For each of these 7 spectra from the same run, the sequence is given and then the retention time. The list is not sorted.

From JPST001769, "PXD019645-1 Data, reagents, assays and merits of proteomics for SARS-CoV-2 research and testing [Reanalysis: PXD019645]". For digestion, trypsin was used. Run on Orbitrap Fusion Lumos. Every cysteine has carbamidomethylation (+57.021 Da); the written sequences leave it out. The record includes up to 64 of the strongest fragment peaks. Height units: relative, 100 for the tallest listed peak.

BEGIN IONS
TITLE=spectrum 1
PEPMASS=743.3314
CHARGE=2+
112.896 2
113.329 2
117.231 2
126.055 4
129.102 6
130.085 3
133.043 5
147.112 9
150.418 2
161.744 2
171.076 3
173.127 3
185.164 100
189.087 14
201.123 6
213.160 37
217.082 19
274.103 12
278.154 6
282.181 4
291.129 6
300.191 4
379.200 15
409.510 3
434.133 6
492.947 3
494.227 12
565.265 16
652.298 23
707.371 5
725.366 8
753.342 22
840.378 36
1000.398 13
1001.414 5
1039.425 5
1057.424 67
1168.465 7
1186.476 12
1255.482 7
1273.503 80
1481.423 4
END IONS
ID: VISEGCSTSADTMK - very strong
Peak identities: 185.164 is a2, 1273.503 is y12, 1057.424 is y10, 213.160 is b2, 840.378 is y8, 652.298 is y6, 753.342 is y7, 217.082 is internal SE, 565.265 is y5, 379.200 is y3, 189.087 is internal ST, 1000.398 is y9, 494.227 is y4, 1186.476 is y11, 274.103 is internal SEG, 147.112 is y1, 1255.482 is y12-H2O, 1168.465 is y11-H2O, 434.133 is internal SEGC, 201.123 is internal IS, 278.154 is y2, 129.102 is y1-H2O, 1039.425 is y10-H2O, 133.043 is C(cam) immonium, 300.191 is b3, 282.181 is b3-H2O, 130.085 is y1-NH3, 171.076 is internal ST-H2O, 173.127 is internal IS-CO
Retention time: 5.2 min

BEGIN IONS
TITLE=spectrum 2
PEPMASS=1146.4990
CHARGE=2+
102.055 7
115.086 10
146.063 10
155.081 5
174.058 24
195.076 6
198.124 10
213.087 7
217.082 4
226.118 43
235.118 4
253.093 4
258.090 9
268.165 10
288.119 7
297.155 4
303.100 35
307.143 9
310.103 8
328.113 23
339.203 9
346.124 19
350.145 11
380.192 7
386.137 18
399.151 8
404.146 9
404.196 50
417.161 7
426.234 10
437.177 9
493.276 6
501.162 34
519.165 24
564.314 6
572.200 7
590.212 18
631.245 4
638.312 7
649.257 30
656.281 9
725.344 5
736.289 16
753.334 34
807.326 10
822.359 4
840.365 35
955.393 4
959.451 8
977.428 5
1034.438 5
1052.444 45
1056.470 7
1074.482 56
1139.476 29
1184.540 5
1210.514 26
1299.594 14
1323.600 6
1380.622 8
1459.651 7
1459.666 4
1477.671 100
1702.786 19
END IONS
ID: [+42.0106]-METDAPQPGLASPDSPHDPCK - very strong
Peak identities: 1477.671 is y14, 404.196 is y3, 1052.444 is y9, 226.118 is internal PQ, 840.365 is y7, 303.100 is b2, 501.162 is b4-H2O, 753.334 is y6, 649.257 is internal PDSPHD, 1139.476 is y10, 1210.514 is y11, 174.058 is b1, 328.113 is internal ETD-H2O, 346.124 is internal ETD, 1702.786 is y16, 386.137 is b3-H2O, 590.212 is b5, 350.145 is internal PHD, 268.165 is internal PGL, 146.063 is a1, 426.234 is internal PGLAS, 198.124 is internal PQ-CO, 307.143 is y2, 656.281 is y5, 258.090 is internal PC, 437.177 is internal DSPH, 404.146 is b3, 339.203 is internal PGLA, 1380.622 is y13, 288.119 is internal TDA, 380.192 is internal PQPG, 213.087 is internal PD, 572.200 is b5-H2O, 102.055 is E immonium, 417.161 is internal ETDA, 564.314 is internal PQPGLA, 1323.600 is y12, 493.276 is internal PQPGL, 155.081 is internal PG, 1034.438 is y9-H2O, 1459.666 is y14-H2O, 235.118 is internal PH, 955.393 is y8, 253.093 is internal HD, 217.082 is internal TD, 822.359 is y7-H2O, 297.155 is internal APQ
Retention time: 9.7 min

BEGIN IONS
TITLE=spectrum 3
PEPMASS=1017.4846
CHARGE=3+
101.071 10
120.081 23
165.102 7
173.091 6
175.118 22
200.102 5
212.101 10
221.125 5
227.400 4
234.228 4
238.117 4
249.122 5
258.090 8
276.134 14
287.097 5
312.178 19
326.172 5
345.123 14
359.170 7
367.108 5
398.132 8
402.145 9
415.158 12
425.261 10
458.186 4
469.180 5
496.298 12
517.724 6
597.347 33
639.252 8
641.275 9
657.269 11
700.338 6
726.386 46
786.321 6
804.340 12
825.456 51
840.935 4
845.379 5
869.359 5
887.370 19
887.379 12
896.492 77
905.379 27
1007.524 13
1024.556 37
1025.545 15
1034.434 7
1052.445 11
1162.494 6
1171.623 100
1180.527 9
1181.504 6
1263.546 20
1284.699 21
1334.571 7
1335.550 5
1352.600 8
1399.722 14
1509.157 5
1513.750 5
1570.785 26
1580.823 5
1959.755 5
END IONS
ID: CPSGPGTFTFQTAQGNDIFQAVETAIHR - strong; alternatively PCSGPGTFTFQTAQGNDIFQAVETAIHR - very weak
Peak identities (first sequence): 1171.623 is y10, 896.492 is y8, 825.456 is y7, 726.386 is y6, 1024.556 is y9, 597.347 is y5, 905.379 is b9, 1570.785 is y14, 120.081 is F immonium, 175.118 is y1, 1284.699 is y11, 1263.546 is b12-H2O, 312.178 is y2, 887.370 is b9-H2O, 1399.722 is y12, 276.134 is internal FQ, 345.123 is b3, 1007.524 is y9-NH3, 804.340 is b8, 496.298 is y4, 415.158 is internal QGND, 1052.445 is b10, 657.269 is b7, 212.101 is internal GPG, 101.071 is Q immonium, 425.261 is y3, 402.145 is b4, 1180.527 is b11, 258.090 is b2, 639.252 is b7-H2O, 1352.600 is b13, 1034.434 is b10-H2O, 1334.571 is b13-H2O, 1162.494 is b11-H2O, 786.321 is b8-H2O, 173.091 is internal TA, 249.122 is internal TF, 1513.750 is y13, 287.097 is internal GND, 1335.550 is b13-NH3, 200.102 is internal AQ, 840.935 is y15-H2O 2+
Retention time: 15.8 min

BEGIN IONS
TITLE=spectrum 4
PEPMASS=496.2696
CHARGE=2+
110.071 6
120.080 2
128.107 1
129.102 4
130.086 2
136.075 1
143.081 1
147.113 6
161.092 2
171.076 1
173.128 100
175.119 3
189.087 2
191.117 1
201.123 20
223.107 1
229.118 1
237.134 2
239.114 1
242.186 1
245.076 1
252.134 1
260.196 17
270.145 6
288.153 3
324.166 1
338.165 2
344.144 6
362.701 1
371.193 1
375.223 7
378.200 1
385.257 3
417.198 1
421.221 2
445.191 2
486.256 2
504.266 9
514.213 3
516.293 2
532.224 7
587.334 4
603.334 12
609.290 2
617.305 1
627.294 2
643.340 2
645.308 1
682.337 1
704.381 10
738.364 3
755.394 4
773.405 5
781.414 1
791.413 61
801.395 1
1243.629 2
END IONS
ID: SLSTVEDLK - very strong
Peak identities: 173.128 is a2, 791.413 is y7, 201.123 is b2, 260.196 is y2, 603.334 is y5, 704.381 is y6, 504.266 is y4, 375.223 is y3, 270.145 is b3-H2O, 344.144 is internal VED, 147.113 is y1, 773.405 is y7-H2O, 129.102 is y1-H2O, 288.153 is b3, 189.087 is internal ST, 486.256 is y4-H2O, 130.086 is y1-NH3, 445.191 is internal TVED, 161.092 is internal ST-CO, 417.198 is internal STVE, 242.186 is y2-H2O, 371.193 is b4-H2O, 171.076 is internal ST-H2O, 245.076 is internal ED, 229.118 is internal VE
Retention time: 7.3 min

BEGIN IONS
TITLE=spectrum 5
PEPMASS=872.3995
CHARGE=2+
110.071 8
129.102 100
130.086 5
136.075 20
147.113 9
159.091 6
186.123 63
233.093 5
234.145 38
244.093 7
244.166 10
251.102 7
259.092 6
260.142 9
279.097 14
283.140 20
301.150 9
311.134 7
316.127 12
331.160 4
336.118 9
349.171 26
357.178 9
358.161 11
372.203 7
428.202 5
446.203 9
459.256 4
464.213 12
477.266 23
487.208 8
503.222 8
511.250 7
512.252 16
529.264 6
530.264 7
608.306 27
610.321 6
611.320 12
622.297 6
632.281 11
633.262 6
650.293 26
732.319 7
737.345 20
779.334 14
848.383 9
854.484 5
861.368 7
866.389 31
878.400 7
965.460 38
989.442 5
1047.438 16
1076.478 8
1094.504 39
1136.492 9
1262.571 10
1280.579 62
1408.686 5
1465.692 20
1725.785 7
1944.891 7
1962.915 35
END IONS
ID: YDGKWEVDEMKESK - very strong
Peak identities: 129.102 is y1-H2O, 186.123 is internal GK, 1280.579 is y10, 1094.504 is y9, 965.460 is y8, 234.145 is y2, 866.389 is y7, 650.293 is b5, 136.075 is Y immonium, 1465.692 is y12, 279.097 is b2, 779.334 is b6, 464.213 is b4, 316.127 is internal WE, 632.281 is b5-H2O, 1262.571 is y10-H2O, 301.150 is internal DGK, 446.203 is b4-H2O, 260.142 is internal MK, 848.383 is y7-H2O, 336.118 is b3, 147.113 is y1, 878.400 is b7, 251.102 is a2, 861.368 is b7-NH3, 372.203 is internal GKW, 633.262 is b5-NH3, 622.297 is a5, 159.091 is W immonium, 1408.686 is y11, 130.086 is y1-NH3
Retention time: 6.2 min

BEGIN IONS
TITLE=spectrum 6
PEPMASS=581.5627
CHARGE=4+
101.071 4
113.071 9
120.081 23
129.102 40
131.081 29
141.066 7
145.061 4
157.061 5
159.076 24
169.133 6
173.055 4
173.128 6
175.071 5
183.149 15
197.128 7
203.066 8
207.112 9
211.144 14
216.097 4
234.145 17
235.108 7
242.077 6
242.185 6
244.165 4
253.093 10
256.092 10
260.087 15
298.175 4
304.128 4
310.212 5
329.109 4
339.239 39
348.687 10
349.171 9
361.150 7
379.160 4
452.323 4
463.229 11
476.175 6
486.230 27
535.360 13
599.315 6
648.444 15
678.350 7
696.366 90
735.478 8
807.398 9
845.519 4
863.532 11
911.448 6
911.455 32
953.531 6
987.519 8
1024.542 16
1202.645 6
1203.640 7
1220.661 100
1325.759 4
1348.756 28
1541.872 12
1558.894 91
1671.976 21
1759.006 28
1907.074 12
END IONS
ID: ASDGSFSLPLKPVISQPIHDSK - very strong
Peak identities: 1220.661 is y11, 1558.894 is y14, 696.366 is y6, 129.102 is y1-H2O, 339.239 is internal PLK, 911.455 is y8, 131.081 is a2, 1759.006 is y16, 1348.756 is y12, 486.230 is y4, 159.076 is b2, 120.081 is F immonium, 1671.976 is y15, 234.145 is y2, 1024.542 is y9, 648.444 is internal PLKPVI, 260.087 is internal SDG, 183.149 is internal LP-CO, 211.144 is internal LP, 535.360 is internal PLKPV, 1541.872 is y14-NH3, 463.229 is internal PIHD, 256.092 is b3-H2O, 348.687 is y6 2+, 253.093 is internal HD, 807.398 is y7-NH3, 349.171 is y3, 203.066 is internal SD, 1203.640 is y11-NH3, 235.108 is y4-NH3 2+, 678.350 is y6-H2O, 197.128 is internal PV, 141.066 is b2-H2O, 599.315 is y5, 169.133 is internal PV-CO, 1202.645 is y11-H2O, 242.077 is internal SDG-H2O, 242.185 is internal LK, 310.212 is internal PVI, 175.071 is internal SD-CO, 173.055 is internal DG, 101.071 is Q immonium, 145.061 is internal GS, 452.323 is internal LPLK, 298.175 is internal SLP, 379.160 is internal GSFS, 216.097 is internal SQ
Retention time: 10.9 min

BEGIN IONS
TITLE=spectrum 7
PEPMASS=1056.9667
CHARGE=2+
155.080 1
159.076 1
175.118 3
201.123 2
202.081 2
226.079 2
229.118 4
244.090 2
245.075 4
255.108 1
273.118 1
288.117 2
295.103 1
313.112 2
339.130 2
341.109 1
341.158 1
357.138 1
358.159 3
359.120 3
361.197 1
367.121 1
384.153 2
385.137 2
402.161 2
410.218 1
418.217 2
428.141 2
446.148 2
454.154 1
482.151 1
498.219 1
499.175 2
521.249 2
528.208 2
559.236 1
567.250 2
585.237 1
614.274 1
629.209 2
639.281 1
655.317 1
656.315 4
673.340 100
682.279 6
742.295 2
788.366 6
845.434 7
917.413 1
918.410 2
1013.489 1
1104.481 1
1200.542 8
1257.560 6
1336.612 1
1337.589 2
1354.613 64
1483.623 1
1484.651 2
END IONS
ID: LDENSAEPGPWEDPGTGWR - very strong
Peak identities: 673.340 is y6, 1354.613 is y12, 1200.542 is y10, 682.279 is internal PGPWED, 788.366 is y7, 1257.560 is y11, 245.075 is internal DE, 229.118 is b2, 656.315 is y6-NH3, 175.118 is y1, 358.159 is b3, 359.120 is internal DEN, 202.081 is internal NS, 288.117 is internal SAE, 418.217 is y3, 446.148 is internal DENS, 1337.589 is y12-NH3, 402.161 is internal ENSA, 244.090 is internal EN, 528.208 is internal PWED, 201.123 is a2, 226.079 is internal EN-H2O, 742.295 is b7-NH3, 361.197 is y2, 255.108 is internal NSA-H2O, 341.109 is internal DEN-H2O, 273.118 is internal NSA, 159.076 is internal SA, 559.236 is b5, 1336.612 is y12-H2O, 917.413 is y8, 341.158 is internal GPW, 155.080 is internal PG
Retention time: 11.8 min